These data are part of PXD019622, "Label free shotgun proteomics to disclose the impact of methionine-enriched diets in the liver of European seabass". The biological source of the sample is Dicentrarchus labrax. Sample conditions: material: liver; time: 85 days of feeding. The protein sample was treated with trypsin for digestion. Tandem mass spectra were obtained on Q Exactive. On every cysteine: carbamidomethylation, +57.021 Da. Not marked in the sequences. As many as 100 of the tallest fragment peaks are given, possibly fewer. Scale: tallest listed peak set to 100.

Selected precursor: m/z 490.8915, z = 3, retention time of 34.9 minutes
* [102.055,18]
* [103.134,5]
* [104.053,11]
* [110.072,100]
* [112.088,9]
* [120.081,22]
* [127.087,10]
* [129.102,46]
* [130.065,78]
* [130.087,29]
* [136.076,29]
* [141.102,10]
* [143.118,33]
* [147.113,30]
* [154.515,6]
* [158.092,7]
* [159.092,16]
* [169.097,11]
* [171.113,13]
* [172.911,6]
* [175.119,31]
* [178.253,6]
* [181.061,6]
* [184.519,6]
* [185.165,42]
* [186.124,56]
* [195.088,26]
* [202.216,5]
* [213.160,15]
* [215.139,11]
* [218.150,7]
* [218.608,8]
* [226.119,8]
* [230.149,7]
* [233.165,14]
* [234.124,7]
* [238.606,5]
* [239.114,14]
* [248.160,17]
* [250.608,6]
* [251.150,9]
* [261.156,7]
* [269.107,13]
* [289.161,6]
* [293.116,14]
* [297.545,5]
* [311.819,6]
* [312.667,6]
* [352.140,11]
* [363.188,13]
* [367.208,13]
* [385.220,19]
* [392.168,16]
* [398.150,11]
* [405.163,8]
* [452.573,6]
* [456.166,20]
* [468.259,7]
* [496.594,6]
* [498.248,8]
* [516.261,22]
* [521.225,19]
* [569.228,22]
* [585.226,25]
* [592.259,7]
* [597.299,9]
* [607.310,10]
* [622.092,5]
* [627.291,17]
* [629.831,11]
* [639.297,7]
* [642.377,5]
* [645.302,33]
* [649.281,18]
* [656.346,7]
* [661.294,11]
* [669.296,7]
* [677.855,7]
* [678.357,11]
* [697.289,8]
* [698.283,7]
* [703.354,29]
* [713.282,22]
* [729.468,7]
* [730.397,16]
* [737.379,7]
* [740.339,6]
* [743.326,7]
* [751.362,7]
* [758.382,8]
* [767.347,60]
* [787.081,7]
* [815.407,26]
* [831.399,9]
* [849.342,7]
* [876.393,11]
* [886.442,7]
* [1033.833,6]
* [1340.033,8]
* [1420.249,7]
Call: HGM[Oxidation]WGAGLEMHTK
Confidence in the match: high
Molecular formula: C63H95N19O18S2 | Theoretical neutral mass: 1469.6544 Da | Neutral mass: 1469.653 Da
Ions assigned: imm(E) 102.055 | imm(M) 104.053 | imm(H) 110.072 | y1-18 129.102 | y1-17 130.087 | y1 147.113 | imm(W) 159.092 | b2 195.088 | y2-18 230.149 | y2 248.160 | b5^2 293.116 | y3-18 367.208 | y3 385.220 | internal-EMH 398.150 | y4-18 498.248 | y4 516.261 | b5-64 521.225 | b5 585.226 | b6-64 592.259 | y5-18 627.291 | y5 645.302 | b7-64 649.281 | b7 713.282 | y6 758.382 | y7 815.407 | y8 886.442